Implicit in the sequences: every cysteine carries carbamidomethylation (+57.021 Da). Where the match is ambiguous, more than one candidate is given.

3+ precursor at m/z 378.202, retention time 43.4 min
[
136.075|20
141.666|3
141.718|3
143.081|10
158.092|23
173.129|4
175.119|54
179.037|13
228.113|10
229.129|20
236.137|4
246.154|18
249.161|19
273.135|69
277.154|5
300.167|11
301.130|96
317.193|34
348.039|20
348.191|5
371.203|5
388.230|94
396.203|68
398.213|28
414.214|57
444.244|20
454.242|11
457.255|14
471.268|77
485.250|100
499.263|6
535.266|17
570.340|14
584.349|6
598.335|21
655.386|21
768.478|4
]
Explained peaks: 175.12 = y1 +R, 246.15 = y2 +A, 317.19 = y3 +A, 388.23 = y4 +A, 535.27 = y5 +M[Oxidation], 301.13 = b2 +HY, 414.21 = b3 +I, 485.25 = b4 +A, 598.34 = b5 +I, 158.09 = y1-NH3, 229.13 = y2-NH3, 300.17 = y3-NH3, 371.20 = y4-NH3, 471.27 = y5-CH4SO, 584.35 = y6-CH4SO, 655.39 = y7-CH4SO, 396.20 = b3-H2O, 273.14 = a2, 457.26 = a4, 570.34 = a5, 143.08 = int AA, 249.16 = int YI-CO, 277.15 = int YI, 348.19 = int YIA, 136.08 = Imm-Y
Call: HYIAIM[Oxidation]AAAR (prob. 0.99)
PTMs: oxidation on M6
Elemental formula: C50H81N15O13S
Share of listed intensity explained: 87%
Neutral mass: 1131.584 Da
Order not fixed by the main ion series: H1-Y2

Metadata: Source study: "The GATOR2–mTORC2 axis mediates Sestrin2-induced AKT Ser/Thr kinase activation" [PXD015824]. The sample analysed here came from Homo sapiens. Conditions of this sample: strain: HepG2; material: cell lysate; extract: anti-Flag pull-down; time: 24 h after adenovirus. Proteolysis: trypsin. Precursors were fragmented using HCD; instrument: Orbitrap Fusion.